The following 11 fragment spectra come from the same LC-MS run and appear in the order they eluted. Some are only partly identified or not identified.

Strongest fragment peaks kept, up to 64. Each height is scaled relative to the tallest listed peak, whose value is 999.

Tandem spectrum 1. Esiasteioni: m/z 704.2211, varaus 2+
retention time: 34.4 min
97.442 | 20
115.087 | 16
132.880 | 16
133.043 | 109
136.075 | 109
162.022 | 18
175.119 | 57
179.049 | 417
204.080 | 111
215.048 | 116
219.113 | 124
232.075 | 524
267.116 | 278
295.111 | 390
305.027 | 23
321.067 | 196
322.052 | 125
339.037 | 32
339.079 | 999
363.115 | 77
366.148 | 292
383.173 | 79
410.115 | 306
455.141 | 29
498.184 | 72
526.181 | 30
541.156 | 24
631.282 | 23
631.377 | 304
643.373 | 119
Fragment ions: none made
Top hit: unknown

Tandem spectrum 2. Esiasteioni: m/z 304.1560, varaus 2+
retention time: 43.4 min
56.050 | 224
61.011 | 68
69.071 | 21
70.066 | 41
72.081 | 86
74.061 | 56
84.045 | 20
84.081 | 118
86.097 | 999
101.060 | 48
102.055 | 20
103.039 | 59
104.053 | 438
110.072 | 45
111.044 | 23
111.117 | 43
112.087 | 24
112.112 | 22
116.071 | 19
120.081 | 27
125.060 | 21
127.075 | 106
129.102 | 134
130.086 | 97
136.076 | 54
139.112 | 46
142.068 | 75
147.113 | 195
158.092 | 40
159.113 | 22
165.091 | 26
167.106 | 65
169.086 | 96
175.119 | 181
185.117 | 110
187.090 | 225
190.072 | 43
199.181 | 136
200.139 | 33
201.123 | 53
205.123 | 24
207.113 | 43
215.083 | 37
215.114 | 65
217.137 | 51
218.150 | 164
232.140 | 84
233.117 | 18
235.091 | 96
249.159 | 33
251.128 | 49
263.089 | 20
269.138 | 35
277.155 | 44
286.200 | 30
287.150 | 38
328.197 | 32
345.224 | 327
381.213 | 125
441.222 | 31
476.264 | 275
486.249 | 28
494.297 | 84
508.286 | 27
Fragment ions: none made
Top hit: unassigned

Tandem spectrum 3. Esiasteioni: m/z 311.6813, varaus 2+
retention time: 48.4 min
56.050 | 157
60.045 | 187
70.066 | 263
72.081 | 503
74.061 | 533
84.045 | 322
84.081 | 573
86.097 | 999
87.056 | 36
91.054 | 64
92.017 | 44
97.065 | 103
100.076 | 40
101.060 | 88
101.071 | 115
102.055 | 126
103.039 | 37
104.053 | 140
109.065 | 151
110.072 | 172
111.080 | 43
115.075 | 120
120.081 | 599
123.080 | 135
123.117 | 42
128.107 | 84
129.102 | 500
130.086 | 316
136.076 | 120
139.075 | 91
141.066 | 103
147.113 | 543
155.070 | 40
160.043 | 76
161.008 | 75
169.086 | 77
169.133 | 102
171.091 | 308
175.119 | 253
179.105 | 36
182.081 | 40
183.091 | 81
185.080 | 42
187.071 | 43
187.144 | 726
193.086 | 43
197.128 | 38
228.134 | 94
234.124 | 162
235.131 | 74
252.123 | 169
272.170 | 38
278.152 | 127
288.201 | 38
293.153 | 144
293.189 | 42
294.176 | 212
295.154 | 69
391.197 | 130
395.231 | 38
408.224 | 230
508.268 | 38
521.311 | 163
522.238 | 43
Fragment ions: none made
Top hit: unidentified

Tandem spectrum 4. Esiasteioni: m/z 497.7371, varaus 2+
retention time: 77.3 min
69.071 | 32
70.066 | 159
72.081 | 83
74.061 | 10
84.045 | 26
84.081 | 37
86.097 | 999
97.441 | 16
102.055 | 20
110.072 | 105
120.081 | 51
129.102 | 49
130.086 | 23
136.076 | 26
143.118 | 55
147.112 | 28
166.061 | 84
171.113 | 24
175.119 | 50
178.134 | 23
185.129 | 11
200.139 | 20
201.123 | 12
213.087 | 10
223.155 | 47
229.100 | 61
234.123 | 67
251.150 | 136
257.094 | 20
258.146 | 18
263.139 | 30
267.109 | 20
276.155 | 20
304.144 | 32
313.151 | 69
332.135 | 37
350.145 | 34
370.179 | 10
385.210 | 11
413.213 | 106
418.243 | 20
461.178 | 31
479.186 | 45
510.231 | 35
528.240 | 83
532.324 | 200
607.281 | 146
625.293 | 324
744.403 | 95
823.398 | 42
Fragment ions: none made
Top hit: unassigned

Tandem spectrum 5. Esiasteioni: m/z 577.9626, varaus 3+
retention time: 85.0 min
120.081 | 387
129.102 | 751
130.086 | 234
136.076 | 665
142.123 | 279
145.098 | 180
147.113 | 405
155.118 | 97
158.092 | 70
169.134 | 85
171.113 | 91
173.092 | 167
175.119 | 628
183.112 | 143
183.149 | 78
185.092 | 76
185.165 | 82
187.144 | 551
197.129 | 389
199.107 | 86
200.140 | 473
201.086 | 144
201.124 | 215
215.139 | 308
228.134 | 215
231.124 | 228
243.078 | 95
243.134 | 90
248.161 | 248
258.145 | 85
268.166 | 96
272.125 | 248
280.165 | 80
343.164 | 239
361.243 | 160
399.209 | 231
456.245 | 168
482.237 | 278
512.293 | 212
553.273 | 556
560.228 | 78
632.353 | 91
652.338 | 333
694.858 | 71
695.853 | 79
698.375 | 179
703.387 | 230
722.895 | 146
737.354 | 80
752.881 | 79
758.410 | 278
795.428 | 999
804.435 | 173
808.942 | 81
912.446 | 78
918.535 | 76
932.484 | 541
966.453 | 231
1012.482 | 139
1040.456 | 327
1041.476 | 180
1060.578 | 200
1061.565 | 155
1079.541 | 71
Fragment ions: none made
Top hit: no peptide assigned

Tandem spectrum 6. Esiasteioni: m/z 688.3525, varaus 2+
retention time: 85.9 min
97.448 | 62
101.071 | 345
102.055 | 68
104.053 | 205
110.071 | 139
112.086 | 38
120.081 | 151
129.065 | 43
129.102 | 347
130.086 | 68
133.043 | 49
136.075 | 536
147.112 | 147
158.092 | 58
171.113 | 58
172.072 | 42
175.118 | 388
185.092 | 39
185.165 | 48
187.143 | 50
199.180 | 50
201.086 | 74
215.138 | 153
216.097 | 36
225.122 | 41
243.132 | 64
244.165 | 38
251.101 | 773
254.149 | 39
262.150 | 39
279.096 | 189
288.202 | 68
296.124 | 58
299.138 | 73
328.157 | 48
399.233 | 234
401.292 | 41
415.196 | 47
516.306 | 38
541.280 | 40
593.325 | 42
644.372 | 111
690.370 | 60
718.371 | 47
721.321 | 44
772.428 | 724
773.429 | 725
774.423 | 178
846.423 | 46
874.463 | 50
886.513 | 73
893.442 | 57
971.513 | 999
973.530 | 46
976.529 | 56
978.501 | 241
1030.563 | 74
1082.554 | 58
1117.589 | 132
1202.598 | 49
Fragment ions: none made
Top hit: unassigned

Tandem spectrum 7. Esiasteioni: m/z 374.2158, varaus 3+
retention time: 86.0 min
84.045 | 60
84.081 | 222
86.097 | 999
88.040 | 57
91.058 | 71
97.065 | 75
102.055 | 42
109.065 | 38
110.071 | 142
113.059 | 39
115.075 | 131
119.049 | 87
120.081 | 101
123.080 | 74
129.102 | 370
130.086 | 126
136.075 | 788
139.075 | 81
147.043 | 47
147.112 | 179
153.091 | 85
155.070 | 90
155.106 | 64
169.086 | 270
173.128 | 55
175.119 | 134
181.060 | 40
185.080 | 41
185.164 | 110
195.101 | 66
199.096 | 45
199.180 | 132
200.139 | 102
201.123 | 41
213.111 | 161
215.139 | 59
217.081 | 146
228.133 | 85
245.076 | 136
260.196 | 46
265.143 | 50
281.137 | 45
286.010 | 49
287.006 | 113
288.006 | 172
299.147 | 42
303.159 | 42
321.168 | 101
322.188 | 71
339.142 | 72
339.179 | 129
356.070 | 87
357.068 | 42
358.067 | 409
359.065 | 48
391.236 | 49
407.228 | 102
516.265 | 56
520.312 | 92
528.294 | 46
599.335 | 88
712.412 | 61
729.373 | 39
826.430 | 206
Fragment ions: none made
Top hit: no reliable match

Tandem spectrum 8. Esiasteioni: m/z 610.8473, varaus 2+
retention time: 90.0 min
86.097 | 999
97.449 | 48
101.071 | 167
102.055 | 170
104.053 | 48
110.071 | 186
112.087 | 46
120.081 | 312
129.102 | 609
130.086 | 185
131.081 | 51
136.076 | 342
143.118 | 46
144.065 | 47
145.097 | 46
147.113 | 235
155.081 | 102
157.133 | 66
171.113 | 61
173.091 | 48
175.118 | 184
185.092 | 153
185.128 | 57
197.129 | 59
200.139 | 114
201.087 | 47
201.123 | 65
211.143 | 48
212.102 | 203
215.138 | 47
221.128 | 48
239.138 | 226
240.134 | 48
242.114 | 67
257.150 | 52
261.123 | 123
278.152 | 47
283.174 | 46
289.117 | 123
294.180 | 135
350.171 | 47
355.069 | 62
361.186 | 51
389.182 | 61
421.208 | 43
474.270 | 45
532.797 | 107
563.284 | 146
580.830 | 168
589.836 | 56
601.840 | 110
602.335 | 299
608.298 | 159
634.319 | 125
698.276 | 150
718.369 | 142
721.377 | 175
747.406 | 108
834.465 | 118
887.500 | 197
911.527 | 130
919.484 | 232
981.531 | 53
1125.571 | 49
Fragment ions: none made
Top hit: unidentified

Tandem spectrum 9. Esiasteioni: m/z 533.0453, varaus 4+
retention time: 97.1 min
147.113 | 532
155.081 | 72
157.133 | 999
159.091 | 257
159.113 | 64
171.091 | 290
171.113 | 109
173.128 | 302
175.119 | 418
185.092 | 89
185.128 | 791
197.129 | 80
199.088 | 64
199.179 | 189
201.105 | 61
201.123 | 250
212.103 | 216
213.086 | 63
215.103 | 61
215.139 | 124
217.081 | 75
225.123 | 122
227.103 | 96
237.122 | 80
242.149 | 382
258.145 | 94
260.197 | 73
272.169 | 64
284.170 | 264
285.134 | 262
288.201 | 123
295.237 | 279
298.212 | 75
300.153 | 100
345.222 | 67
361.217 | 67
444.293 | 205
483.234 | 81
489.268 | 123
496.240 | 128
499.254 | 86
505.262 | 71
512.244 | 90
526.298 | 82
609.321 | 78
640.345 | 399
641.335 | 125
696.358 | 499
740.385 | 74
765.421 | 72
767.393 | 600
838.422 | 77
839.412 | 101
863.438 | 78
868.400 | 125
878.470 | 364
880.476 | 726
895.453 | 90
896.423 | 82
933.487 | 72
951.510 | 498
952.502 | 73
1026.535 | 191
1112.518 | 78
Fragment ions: none made
Top hit: unassigned

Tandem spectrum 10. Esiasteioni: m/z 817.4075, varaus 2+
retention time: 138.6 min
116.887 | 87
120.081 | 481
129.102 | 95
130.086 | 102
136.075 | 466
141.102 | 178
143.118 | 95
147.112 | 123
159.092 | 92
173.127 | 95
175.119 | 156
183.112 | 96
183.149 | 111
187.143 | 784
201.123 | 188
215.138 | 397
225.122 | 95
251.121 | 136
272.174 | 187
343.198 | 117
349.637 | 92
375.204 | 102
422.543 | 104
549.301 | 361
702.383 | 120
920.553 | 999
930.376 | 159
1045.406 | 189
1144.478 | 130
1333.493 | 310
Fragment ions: none made
Top hit: no peptide assigned

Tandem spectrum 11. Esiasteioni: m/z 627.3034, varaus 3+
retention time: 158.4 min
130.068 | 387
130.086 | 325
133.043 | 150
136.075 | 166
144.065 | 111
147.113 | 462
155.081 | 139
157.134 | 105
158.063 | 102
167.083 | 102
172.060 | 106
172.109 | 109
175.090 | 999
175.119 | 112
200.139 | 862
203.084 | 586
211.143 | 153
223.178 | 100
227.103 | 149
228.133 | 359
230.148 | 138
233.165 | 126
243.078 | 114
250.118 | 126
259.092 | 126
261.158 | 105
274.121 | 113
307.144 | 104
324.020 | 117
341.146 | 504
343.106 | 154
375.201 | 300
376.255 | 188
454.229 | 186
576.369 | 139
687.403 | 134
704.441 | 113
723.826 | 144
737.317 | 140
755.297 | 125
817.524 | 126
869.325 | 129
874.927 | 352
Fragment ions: none made
Top hit: unknown

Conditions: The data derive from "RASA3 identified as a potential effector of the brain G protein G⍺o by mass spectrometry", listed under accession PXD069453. This sample is of Mus musculus origin. Conditions of this sample: material: whole brain lysate immunoprecipitate; treatment: anti-Gαo IP, GTPγS; dose: 100 µM nucleotide; extract: gel plug in-gel tryptic digest. The protease here was trypsin. Instrument | Q Exactive Plus.